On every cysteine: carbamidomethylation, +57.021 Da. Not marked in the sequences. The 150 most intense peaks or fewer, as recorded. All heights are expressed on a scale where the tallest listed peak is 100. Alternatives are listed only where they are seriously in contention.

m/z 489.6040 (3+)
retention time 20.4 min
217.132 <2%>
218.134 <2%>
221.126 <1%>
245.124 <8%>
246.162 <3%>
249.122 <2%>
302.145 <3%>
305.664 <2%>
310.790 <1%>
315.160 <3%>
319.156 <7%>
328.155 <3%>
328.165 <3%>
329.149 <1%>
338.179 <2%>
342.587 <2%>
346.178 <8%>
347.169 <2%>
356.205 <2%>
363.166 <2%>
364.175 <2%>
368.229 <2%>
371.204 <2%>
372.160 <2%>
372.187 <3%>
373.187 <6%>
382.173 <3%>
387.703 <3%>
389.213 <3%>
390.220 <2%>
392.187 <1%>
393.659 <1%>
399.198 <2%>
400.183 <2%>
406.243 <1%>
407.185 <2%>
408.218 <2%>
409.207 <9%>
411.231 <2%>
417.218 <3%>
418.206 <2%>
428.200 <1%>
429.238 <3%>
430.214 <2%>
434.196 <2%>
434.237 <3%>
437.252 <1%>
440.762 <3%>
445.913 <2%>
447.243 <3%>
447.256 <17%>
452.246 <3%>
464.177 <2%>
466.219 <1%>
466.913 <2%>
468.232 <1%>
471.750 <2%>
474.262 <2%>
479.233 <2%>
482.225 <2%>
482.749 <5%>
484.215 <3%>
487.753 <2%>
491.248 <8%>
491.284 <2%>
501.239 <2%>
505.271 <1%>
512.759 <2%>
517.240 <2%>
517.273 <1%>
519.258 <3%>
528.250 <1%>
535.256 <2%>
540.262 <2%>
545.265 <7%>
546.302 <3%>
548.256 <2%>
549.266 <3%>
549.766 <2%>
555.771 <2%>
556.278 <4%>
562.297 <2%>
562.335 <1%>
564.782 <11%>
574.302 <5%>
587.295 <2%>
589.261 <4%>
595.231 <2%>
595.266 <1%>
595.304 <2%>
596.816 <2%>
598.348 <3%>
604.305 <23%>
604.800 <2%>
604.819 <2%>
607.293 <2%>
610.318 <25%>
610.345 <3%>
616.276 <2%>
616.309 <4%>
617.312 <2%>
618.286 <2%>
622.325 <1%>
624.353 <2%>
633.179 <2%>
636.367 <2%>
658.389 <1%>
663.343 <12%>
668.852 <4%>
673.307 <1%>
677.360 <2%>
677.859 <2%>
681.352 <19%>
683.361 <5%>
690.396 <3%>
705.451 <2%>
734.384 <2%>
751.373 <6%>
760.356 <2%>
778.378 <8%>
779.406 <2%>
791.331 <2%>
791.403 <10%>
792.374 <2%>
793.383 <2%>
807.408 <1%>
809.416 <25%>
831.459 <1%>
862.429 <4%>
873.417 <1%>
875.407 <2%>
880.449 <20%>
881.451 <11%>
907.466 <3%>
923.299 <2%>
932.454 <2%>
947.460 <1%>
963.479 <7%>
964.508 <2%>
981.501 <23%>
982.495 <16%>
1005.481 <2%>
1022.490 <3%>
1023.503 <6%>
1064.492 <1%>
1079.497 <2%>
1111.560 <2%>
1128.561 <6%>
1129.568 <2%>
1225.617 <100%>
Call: IKPFTAQAYKDGK
Estimated probability: 0.99
Could also be: none
Modified residues: none | Chemical formula: C68H107N17O19 | Precursor error: -1.9 ppm | Share of listed intensity explained: 59% | Backbone bonds with an ion: 10 of 12 | Measured neutral mass: 1465.790 Da | Specificity: one end was not made by the enzyme
Peaks accounted for:
| m/z | ion |
|---|---|
| 221.126 | internal FT-28 |
| 249.122 | internal FT |
| 305.664 | y5(2+) |
| 319.156 | y3 |
| 328.165 | internal PFT-18 |
| 346.178 | internal PFT |
| 363.166 | internal QAY |
| 372.187 | internal TAQA |
| 409.207 | y11(3+) |
| 429.238 | y4-18 |
| 447.256 | y4 |
| 482.749 | y9-17(2+) |
| 491.248 | y9(2+) |
| 555.771 | y10-18(2+) |
| 556.278 | y10-17(2+) |
| 564.782 | y10(2+) |
| 604.305 | y11-18(2+) |
| 610.318 | y5 |
| 616.309 | internal PFTAQA |
| 617.312 | internal PFTAQA+i |
| 658.389 | b6 |
| 663.343 | y6-18 |
| 668.852 | y12-17(2+) |
| 677.360 | y12(2+) |
| 677.859 | y12(2+)+i |
| 681.352 | y6 |
| 791.403 | y7-18 |
| 792.374 | y7-17 |
| 793.383 | y7-17+i |
| 809.416 | y7 |
| 862.429 | y8-18 |
| 880.449 | y8 |
| 881.451 | y8+i |
| 963.479 | y9-18 |
| 981.501 | y9 |
| 1111.560 | y10-17 |
| 1128.561 | y10 |
| 1129.568 | y10+i |
| 1225.617 | y11 |

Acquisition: Organism of origin: Caulobacter vibrioides NA1000. Conditions of this sample: strain: NA1000; medium: PYE. Proteolysis: trypsin. Mass spectrometer: timsTOF Pro.